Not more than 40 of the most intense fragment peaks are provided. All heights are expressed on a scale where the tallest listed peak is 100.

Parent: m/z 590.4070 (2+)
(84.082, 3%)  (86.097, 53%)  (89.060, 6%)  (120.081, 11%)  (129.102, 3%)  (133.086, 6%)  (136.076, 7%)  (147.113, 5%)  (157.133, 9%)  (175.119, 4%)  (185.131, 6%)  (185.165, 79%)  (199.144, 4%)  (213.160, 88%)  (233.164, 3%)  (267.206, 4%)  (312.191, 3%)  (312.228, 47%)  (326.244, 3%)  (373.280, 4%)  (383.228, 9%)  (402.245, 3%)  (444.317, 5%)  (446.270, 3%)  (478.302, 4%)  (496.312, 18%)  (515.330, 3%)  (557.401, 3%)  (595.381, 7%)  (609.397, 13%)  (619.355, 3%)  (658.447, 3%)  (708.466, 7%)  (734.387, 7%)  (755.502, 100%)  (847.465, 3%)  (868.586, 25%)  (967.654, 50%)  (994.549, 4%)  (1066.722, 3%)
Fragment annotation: imm. K-NH3 84.082; imm. L/I 86.097; y(1)-H2O 129.102; y(1) 147.113; a(2) 185.165; int(VV) 199.144; b(2) 213.160; int(LPT) 312.191; b(3) 312.228; y(3) 373.280; int(PTLA) 383.228; y(4) 444.317; int(PTLAL) 496.312; y(5) 557.401; int(PTLALI) 609.397; y(6) 658.447; y(7) 755.502; y(8) 868.586; y(9) 967.654; y(10) 1066.722
Proposed sequence: IVVLPTLALIK
Chance of being right: 0.99
Formula: C58H106N12O13
Calculated monoisotopic mass: 1178.8002 Da
Share of listed intensity explained: 84%
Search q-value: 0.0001
Neutral mass: 1178.799 Da
Order not fixed by the main ion series: none

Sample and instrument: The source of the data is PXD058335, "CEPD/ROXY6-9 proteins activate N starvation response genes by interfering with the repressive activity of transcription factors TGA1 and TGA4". The biological material was derived from Arabidopsis thaliana. Experimental condition: strain: Col-0; material: root; treatment: biotin 150 µM, 1 h; extract: streptavidin pull-down of biotinylated proteins. Digestion enzyme: trypsin. These spectra were measured on Q Exactive HF. The software merged each recognised isotope cluster into one peak at charge 1.